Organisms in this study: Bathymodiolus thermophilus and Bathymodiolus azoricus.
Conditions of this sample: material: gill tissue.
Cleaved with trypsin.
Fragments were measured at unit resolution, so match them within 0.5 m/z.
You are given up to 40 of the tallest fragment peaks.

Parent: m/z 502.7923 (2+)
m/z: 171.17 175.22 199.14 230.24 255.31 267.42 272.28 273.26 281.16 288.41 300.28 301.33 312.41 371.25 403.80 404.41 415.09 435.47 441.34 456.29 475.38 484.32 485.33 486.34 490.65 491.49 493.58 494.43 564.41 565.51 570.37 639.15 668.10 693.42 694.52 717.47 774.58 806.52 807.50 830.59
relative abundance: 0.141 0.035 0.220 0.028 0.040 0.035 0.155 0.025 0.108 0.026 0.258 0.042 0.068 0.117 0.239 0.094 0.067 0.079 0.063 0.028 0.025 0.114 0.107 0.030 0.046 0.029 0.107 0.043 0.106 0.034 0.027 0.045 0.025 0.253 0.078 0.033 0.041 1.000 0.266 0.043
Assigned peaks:
175.22	y1 +R
288.41	y2 +L
435.47	y3 +F
564.41	y4 +E
693.42	y5 +E
806.52	y6 +I
403.80	y6++
199.14	b2 +VV
312.41	b3 +I
441.34	b4 +E
570.37	b5 +E
717.47	b6 +F
830.59	b7 +L
171.17	a2
565.51	y4 isotope
694.52	y5 isotope
807.50	y6 isotope
Best match: VVIEEFLR (prob. 99%)
Modified residues: none
Molecular formula: C47H77N11O13
Mass error: -0.2 ppm
Share of listed intensity explained: 63%
Bonds covered: 6 of 7
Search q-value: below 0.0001